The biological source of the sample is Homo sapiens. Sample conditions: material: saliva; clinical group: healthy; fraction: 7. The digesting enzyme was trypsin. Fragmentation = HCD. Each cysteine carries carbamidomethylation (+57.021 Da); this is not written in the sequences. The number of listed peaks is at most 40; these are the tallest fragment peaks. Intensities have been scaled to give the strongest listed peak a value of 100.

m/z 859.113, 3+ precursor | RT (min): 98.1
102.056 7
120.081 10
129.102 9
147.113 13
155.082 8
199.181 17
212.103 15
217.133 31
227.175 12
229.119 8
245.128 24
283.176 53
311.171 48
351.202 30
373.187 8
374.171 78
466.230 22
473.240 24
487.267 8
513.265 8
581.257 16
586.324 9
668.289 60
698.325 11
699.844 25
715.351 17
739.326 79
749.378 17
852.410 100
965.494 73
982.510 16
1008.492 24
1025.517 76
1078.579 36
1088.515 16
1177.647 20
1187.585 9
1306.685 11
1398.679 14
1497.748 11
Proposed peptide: GPGVPFQ[+0.9840]RGQPFEVLIIASDDGFK (low, 50%); else GPGVPFQRGQ[+0.9840]PFEVLIIASDDGFK (low, 45%)
The peaks do not settle the modification site.
Protein: Galectin-7 (LGALS7, P47929); Protein's organism: Homo sapiens
Peaks accounted for (first sequence):
102.056 imm. E
120.081 imm. F
129.102 y1-H2O+
147.113 y1+
155.082 b2+
199.181 internal LI-CO
212.103 b3+
217.133 internal PF-CO
227.175 internal LI
229.119 internal EV
245.128 internal PF
283.176 a4+
311.171 b4+
351.202 y3+
373.187 internal QPF
374.171 internal PFQ[+0.9840]
466.230 y4+
473.240 internal VPFQ[+0.9840]
513.265 b10++
581.257 y5+
586.324 internal PFEVL
668.289 y6+
699.844 b13++
715.351 internal PFQ[+0.9840]RGQ
739.326 y7+
749.378 b14++
852.410 y8+
965.494 y9+
1008.492 b10-NH3+
1025.517 b10+
1078.579 y10+
1177.647 y11+
1306.685 y12+
1398.679 b13+
1497.748 b14+